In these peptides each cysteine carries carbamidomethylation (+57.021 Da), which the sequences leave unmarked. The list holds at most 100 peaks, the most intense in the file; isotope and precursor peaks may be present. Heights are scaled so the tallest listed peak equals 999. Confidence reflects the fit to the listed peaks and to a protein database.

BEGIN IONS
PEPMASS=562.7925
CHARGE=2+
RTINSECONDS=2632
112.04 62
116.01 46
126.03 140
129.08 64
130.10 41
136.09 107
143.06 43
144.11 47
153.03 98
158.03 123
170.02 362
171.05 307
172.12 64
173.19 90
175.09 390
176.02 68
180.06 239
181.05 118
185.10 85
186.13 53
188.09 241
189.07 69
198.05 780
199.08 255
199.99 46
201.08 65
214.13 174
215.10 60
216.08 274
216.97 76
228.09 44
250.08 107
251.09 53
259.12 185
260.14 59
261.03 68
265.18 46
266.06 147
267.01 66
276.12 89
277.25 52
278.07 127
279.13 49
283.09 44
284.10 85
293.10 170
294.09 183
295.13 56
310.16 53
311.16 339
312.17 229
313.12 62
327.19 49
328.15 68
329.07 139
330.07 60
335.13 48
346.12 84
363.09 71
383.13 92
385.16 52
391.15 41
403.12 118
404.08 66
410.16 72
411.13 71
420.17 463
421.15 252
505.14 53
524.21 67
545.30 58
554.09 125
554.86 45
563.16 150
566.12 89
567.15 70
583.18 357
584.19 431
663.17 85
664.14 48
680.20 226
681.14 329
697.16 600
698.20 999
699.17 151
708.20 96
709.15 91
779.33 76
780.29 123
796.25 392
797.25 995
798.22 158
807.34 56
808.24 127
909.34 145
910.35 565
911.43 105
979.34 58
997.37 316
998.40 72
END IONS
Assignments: 175.09 -> y1 +R; 276.12 -> y2 +T; 363.09 -> y3 +S; 420.17 -> y4 +G; 583.18 -> y5 +Y; 697.16 -> y6 +N; 796.25 -> y7 +V; 909.34 -> y8 +I; 216.08 -> b2 +QS; 329.07 -> b3 +I; 158.03 -> y1-NH3; 259.12 -> y2-NH3; 346.12 -> y3-NH3; 403.12 -> y4-NH3; 680.20 -> y6-NH3; 779.33 -> y7-NH3; 979.34 -> y9-NH3; 198.05 -> b2-H2O; 311.16 -> b3-H2O; 410.16 -> b4-H2O; 524.21 -> b5-H2O; 188.09 -> a2; 136.09 -> imm Y
What it could be:
- QSIVNYGSTR (99%)
Formula: C47H77N15O17 | Precursor error: +7.3 ppm | Cleavages seen: 8 of 9 | From protein: Putative baseplate component (ORF73, F1D195) | Residues: 400-409 | Order not fixed by the main ion series: Q1-S2

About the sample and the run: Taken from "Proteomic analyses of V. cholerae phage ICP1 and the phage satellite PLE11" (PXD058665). Organisms in this study: Vibrio cholerae O1 biovar El Tor str. N16961 and Vibrio phage ICP1_2006_E. Experimental condition: strain: ICP1_2006_Dha_E deltaCRISPR deltacas2-3; material: purified ICP1 virions; genotype: PLE-negative host; treatment: infection with ICP1_2006_Dha_E deltaCRISPR deltacas2-3 at MOI 2.5. For digestion, trypsin was used. For these measurements the instrument was Orbitrap Fusion Lumos and fragmentation was done by HCD. Fragment m/z values are accurate only to about 0.5.